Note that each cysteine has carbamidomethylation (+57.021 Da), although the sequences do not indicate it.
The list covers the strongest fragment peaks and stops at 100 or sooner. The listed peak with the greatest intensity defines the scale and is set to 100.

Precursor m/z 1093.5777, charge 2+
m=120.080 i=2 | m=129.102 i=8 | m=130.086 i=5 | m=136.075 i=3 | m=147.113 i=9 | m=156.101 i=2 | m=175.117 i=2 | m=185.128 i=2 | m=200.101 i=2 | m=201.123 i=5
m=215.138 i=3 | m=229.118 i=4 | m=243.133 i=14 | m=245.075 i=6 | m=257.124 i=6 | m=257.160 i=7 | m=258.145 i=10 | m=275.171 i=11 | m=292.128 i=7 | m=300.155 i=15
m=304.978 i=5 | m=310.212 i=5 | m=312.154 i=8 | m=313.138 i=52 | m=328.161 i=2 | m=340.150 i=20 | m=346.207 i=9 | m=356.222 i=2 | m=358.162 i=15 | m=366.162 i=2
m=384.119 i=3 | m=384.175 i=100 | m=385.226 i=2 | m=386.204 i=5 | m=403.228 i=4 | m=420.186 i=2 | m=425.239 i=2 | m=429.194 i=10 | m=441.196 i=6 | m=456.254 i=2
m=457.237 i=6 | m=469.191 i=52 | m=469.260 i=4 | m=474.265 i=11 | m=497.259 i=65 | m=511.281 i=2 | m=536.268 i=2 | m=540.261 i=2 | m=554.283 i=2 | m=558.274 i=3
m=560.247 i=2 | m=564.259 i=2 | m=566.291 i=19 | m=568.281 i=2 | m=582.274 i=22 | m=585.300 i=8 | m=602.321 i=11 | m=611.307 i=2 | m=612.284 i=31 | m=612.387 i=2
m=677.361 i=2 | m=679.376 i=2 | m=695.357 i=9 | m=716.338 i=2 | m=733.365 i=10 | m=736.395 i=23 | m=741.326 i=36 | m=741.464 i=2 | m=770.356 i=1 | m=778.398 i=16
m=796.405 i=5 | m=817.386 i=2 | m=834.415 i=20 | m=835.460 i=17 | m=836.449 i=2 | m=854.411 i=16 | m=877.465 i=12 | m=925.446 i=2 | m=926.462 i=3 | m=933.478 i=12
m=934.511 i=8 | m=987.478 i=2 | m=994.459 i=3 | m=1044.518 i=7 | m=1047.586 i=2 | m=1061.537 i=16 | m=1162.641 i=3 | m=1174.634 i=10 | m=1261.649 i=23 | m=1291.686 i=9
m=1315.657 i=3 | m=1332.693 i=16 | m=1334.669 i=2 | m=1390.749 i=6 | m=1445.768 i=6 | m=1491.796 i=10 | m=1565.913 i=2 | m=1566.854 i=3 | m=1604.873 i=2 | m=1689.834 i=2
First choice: (-17.03)-QDLELLTVEDLVVGIYQQK (0.99)
Mods: cyclisation to pyroglutamate on the N-terminus; Intensity explained: 34%; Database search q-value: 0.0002; From protein: Protein maelstrom homolog (Mael, Q8BVN9); Species: Mus musculus; Precursor neutral mass: 2185.141 Da
Ions assigned:
129.102,y1-H2O
130.086,y1-NH3
136.075,immonium Y
147.113,y1
257.160,y2-H2O
258.145,y2-NH3
275.171,y2
312.154,a3
340.150,b3
358.162,int. DLE
386.204,y3-NH3
403.228,y3
420.186,int. YQQ
441.196,a4
469.191,b4
554.283,a5
564.259,b5-H2O
566.291,y4
582.274,b5
679.376,y5
695.357,b6
736.395,y6
778.398,b7-H2O
796.405,b7
835.460,y7
877.465,b8-H2O
1162.641,y10
1291.686,y11
1334.669,b12-NH3
1390.749,y12
1491.796,y13
1604.873,y14

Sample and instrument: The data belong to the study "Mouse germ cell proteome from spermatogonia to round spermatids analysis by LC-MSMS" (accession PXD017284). In terms of species, the sample is from Mus musculus. Recorded for this sample: material: male germ cells; fraction: fraction 3. Digestion of the proteins employed trypsin. MS instrument: Q Exactive HF | fragmentation: HCD.